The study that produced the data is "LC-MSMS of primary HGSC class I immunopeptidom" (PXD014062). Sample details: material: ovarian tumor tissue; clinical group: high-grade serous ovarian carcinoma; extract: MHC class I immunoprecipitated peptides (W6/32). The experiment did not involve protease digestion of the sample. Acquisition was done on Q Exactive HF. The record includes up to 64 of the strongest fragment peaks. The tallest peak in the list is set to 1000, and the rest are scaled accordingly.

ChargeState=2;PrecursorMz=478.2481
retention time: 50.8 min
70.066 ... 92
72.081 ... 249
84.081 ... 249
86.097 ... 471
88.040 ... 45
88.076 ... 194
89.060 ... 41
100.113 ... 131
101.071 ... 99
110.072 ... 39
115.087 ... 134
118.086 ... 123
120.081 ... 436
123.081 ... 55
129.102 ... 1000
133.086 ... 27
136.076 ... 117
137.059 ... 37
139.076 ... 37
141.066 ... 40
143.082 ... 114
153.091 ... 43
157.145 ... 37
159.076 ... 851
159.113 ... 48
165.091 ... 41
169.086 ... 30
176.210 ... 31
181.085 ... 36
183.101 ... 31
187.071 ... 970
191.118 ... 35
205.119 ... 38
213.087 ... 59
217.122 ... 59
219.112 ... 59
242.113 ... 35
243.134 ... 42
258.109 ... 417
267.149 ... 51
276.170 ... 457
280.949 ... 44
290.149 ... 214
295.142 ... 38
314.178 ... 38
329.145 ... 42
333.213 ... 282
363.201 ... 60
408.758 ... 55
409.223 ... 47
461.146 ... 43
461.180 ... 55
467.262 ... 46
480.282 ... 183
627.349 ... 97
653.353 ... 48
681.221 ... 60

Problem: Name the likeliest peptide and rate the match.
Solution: DAAAFFKSV
Probability: 0.99

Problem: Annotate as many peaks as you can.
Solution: b2 = 187.071 | a2 = 159.076 | internal FK = 276.170 | F immonium = 120.081 | b3 = 258.109 | y3 = 333.213 | V immonium = 72.081 | K-NH3 immonium = 84.081 | internal AAF = 290.149 | y4 = 480.282 | internal AA-CO = 115.087 | y1 = 118.086 | internal AA = 143.082 | y5 = 627.349 | internal FKS = 363.201 | internal AF = 219.112 | internal FF-CO = 267.149 | a1 = 88.040 | b4 = 329.145 | internal FF = 295.142 | y5++ = 314.178 | y2 = 205.119 | internal AF-CO = 191.118

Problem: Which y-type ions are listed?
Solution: y1, y2, y3, y4 and y5.

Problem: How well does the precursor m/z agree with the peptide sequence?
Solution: Calculated m/z 478.2478 implies an error of +0.6 ppm.

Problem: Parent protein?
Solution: Sodium/hydrogen exchanger 7 (SLC9A7, Q96T83), residues 316 to 324.

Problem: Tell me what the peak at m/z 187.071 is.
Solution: m/z 187.071 represents b2, namely the first 2 residues (DA), charge 1+.